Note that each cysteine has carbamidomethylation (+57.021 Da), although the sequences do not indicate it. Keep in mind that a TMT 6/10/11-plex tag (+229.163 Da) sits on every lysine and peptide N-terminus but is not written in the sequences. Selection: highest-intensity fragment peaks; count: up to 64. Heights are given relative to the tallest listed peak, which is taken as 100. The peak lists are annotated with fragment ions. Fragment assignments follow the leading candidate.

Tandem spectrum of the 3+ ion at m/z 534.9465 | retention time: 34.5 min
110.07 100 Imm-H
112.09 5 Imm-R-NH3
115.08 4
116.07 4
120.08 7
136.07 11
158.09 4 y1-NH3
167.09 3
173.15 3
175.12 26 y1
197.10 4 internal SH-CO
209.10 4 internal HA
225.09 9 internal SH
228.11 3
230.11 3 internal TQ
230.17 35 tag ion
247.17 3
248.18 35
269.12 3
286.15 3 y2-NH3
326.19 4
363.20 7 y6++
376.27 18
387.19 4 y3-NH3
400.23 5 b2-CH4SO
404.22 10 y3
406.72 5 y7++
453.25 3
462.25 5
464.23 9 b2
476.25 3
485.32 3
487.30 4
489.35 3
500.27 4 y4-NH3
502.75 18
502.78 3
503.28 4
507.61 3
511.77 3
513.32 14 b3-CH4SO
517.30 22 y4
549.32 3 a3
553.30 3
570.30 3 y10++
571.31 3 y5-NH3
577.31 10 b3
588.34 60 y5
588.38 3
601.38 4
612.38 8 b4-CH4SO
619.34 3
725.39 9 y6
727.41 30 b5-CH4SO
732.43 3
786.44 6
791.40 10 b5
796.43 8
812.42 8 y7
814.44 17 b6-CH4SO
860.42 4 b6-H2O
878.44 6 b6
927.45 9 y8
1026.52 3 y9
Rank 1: M(ox)SIVDSHALTQR
Reliability: secure, 99%
Modifications: oxidation on M1; Molecular formula: C64[13C]4H116N19[15N]O22S; Monoisotopic mass: 1601.8398 Da; Precursor mass error: -13.8 ppm; Cleavages seen: 9 of 11; Source protein: Sorting nexin-19 (Snx19, Q6P4T1); Protein positions: 146-157; Order not fixed by the main ion series: M1-S2, T10-Q11

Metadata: The sample analysed here came from Mus musculus. Conditions of this sample: run type: fraction series; material: striatum; mixed conditions: vehicle + L-dopa and sitagliptin + L-dopa; fraction: fraction 01. Enzyme used for proteolysis: trypsin. Note that the data were acquired on Orbitrap Exploris 240 with HCD fragmentation.